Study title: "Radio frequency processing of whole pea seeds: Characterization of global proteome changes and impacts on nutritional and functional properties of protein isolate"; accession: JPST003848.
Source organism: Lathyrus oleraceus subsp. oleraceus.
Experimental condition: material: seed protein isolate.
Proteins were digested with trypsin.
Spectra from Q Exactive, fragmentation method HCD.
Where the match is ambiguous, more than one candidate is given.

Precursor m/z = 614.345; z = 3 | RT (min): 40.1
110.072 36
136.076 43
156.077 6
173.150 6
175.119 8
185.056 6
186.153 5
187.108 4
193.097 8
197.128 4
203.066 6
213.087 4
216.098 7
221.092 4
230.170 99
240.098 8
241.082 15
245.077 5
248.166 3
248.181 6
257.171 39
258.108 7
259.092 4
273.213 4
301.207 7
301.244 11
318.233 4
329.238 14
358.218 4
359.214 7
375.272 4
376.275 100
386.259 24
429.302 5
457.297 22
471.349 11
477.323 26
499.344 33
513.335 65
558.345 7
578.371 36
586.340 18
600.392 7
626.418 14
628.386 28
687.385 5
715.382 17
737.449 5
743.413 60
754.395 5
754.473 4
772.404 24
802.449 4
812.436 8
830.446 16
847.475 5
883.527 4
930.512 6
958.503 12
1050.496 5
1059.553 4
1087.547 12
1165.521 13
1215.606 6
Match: (tmt)-VGLEDSQEQIHK(tmt)
Match confidence: 0.99
Mods: a TMT 6/10/11-plex tag on the N-terminus and a TMT 6/10/11-plex tag on K12
Chemical formula: C74[13C]8H135N19[15N]2O26
Monoisotopic mass: 1840.0096 Da
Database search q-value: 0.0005
Observed mass: 1840.013 Da
Fragment ions: [(110.07, "immonium H"), (185.06, "internal DS-H2O"), (203.07, "internal DS"), (216.10, "internal SQ"), (230.17, "intact tag"), (240.10, "internal QE-H2O"), (245.08, "internal ED"), (257.17, "y2++"), (258.11, "internal QE"), (301.24, "a1"), (329.24, "b1"), (376.28, "y1"), (386.26, "b2"), (471.35, "a3"), (499.34, "b3"), (513.34, "y2"), (600.39, "a4"), (626.42, "y3"), (628.39, "b4"), (737.45, "y4-NH3"), (743.41, "b5"), (754.47, "y4"), (802.45, "a6"), (812.44, "b6-H2O"), (830.45, "b6"), (883.53, "y5"), (930.51, "a7"), (958.50, "b7"), (1059.55, "a8"), (1087.55, "b8"), (1215.61, "b9")]